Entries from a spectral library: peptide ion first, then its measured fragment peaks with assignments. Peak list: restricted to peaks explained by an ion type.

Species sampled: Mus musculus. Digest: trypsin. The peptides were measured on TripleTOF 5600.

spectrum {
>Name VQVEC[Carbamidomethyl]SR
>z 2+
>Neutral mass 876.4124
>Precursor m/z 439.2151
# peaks
158.094 [14] <y(1)-NH3>
211.109 [29] <b(2)-NH3>
262.153 [17] <y(2)>
405.153 [14] <y(3)-NH3>
422.182 [34] <y(3)>
551.219 [20] <y(4)>
632.288 [10] <y(5)-H2O>
650.293 [100] <y(5)>
778.362 [32] <y(6)>
}
Certainty: very strong, 99%

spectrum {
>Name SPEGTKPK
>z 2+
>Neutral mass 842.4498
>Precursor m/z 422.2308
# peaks
129.102 [100] <y(1)-H2O>
130.089 [10] <y(1)-NH3>
147.113 [19] <y(1)>
157.098 [37] <a(2)>
167.080 [4] <b(2)-H2O>
185.091 [26] <b(2)>
226.154 [46] <y(2)-H2O>
244.165 [76] <y(2)>
269.163 [8] <int GTK-H2O>
287.172 [6] <int GTK>
296.125 [10] <b(3)-H2O>
372.264 [9] <y(3)>
413.234 [7] <p-H2O 2+>
473.304 [7] <y(4)>
512.320 [8] <y(5)-H2O>
530.324 [54] <y(5)>
600.301 [6] <b(6)>
641.360 [38] <y(6)-H2O>
642.342 [5] <y(6)-NH3>
659.372 [64] <y(6)>
738.411 [9] <y(7)-H2O>
756.426 [56] <y(7)>
}
Certainty: very strong, 99%

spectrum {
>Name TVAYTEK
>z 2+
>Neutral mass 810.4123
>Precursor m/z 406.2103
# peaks
201.120 [9] <b(2)>
258.149 [11] <y(2)-H2O>
276.155 [14] <y(2)>
318.144 [7] <int AYT-H2O>
336.155 [7] <int AYT>
359.196 [7] <y(3)-H2O>
377.203 [17] <y(3)>
522.257 [3] <y(4)-H2O>
540.266 [16] <y(4)>
593.301 [8] <y(5)-H2O>
611.308 [100] <y(5)>
710.380 [2] <y(6)>
}
Certainty: strong, 90%